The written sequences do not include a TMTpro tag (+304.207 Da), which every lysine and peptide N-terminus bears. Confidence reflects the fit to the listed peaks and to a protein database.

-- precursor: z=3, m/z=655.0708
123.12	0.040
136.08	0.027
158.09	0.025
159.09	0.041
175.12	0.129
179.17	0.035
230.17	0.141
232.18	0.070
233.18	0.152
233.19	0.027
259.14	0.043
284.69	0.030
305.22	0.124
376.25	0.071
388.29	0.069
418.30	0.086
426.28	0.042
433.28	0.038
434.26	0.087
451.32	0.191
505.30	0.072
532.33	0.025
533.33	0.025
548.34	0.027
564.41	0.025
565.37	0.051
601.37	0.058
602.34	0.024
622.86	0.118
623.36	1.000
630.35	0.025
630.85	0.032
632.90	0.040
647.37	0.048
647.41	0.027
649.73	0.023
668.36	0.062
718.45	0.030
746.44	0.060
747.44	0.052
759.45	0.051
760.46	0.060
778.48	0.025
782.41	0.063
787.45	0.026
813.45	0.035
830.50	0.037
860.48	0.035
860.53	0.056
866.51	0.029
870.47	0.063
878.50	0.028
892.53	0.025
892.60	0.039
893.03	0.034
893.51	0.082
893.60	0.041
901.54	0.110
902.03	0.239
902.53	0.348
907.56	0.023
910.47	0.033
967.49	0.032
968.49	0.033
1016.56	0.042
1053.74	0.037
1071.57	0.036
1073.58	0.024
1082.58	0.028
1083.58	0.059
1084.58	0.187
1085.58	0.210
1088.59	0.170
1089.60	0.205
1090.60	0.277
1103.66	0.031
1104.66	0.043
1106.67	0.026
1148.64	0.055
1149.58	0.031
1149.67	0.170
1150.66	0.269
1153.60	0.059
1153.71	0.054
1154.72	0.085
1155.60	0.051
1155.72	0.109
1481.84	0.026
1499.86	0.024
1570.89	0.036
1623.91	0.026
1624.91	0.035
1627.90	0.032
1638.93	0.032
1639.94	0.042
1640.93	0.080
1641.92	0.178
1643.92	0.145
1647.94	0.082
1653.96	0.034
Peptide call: EAYNQGLKK
Match confidence: fairly high
Elemental formula: C70[13C]21H150N16[15N]6O24
Mass error: +9.5 ppm
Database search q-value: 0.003
Taxon: Mus musculus
Measured neutral mass: 1962.191 Da
Stretches of unproven order: L7-K8
Peak identities: 451.32 (y1), 305.22 (intact tag), 434.26 (b1), 505.30 (b2), 782.41 (b4), 668.36 (b3), 1053.74 (y4), 968.49 (b6 isotope), 910.47 (b5), 967.49 (b6), 136.08 (imm(Y))

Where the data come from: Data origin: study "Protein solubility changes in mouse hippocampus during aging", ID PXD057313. This one is from Mus musculus. Conditions of this sample: run type: fraction series; material: hippocampus; fraction: 9. Protease used: trypsin. Setup: Orbitrap Exploris 480, HCD.